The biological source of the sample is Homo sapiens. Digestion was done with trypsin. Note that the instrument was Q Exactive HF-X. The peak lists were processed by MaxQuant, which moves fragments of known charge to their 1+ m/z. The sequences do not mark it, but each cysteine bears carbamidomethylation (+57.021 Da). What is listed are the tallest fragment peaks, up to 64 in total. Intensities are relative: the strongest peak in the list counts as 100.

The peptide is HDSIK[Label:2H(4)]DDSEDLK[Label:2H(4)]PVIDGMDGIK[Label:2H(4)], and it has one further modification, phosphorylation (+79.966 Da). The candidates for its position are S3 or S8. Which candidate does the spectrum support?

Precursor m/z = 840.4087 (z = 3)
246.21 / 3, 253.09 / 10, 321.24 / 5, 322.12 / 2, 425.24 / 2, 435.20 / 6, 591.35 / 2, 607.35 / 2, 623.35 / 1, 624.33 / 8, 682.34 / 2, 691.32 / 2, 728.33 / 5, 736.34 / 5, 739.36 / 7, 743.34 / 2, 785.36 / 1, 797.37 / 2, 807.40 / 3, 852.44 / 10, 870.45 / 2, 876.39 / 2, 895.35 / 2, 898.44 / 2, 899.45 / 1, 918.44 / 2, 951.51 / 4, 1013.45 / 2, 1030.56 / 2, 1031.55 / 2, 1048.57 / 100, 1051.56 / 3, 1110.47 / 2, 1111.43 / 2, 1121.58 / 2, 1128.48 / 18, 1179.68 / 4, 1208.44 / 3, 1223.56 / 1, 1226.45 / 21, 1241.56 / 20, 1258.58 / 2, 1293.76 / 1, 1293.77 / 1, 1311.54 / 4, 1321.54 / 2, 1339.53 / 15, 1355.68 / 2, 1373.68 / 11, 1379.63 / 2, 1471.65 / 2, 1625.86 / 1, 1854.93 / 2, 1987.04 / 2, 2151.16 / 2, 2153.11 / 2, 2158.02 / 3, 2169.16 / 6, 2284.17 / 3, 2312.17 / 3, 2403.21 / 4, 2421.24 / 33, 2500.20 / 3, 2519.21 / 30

y16^2 at 870.45, b7 at 895.35 and y18 at 1987.04 will fit S3 but will not fit S8. The site turns out to be S3: HDS[Phospho]IK[Label:2H(4)]DDSEDLK[Label:2H(4)]PVIDGMDGIK[Label:2H(4)].

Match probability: 99%
Peak identities: y2-18 246.21 | b2 253.09 | y3 321.24 | b3-98 322.12 | int(PVID) 425.24 | b4-98 435.20 | y6 624.33 | b6-98 682.34 | b12^2 736.34 | y7 739.36 | b7-98 797.37 | y8 852.44 | y16^2 870.45 | b7 895.35 | b16-98^2 899.45 | y9 951.51 | b9-98 1013.45 | y10-18 1030.56 | y10-17 1031.55 | y10 1048.57 | b9 1111.43 | b10-98 1128.48 | b10-18 1208.44 | b10 1226.45 | b11-98 1241.56 | y12 1293.77 | a11 1311.54 | b11-18 1321.54 | b11 1339.53 | b12-98 1373.68 | b12 1471.65 | y17 1854.93 | y18 1987.04 | b20-98 2158.02 | y20-98 2169.16 | y21-98 2284.17 | p 2519.21